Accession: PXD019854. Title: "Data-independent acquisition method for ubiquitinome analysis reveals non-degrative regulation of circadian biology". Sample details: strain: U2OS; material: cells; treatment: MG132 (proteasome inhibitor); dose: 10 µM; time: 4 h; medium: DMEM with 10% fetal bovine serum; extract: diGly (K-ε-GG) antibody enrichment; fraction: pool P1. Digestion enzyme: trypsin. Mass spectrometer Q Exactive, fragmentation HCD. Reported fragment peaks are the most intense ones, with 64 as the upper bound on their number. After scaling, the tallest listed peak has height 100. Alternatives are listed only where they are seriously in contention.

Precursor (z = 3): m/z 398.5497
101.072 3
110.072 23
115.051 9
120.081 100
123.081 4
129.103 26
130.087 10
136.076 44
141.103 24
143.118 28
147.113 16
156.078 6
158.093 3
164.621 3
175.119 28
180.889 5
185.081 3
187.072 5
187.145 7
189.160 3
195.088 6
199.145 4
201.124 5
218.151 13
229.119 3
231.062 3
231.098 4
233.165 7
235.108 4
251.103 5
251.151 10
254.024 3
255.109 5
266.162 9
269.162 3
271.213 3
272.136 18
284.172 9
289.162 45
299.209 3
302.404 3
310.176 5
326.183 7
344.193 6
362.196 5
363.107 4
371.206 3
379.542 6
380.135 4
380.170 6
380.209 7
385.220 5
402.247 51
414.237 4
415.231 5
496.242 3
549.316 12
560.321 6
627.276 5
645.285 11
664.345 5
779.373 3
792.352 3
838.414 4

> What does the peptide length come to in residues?
Number of residues: 8.

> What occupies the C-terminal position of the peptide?
Lysine [K].

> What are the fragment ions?
147.113: y1 | 284.172: y2 | 560.321: y4 | 362.196: y5^2 | 838.414: y6 | 129.103: y1-H2O | 130.087: y1-NH3 | 266.162: y2-H2O | 779.373: b5-H2O | 110.072: imm. H | 136.076: imm. Y

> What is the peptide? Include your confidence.
K(gg)LDYYLHK (prob. 0.99)

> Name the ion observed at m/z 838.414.
You are looking at y6 at m/z 838.414, which corresponds to the last 6 residues (DYYLHK), charge 1+.

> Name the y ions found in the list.
y1, y2, y4, y5 and y6.

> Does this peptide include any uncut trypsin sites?
No missed sites.

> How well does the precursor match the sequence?
The m/z calculates to 398.5486, so the error is +2.7 ppm.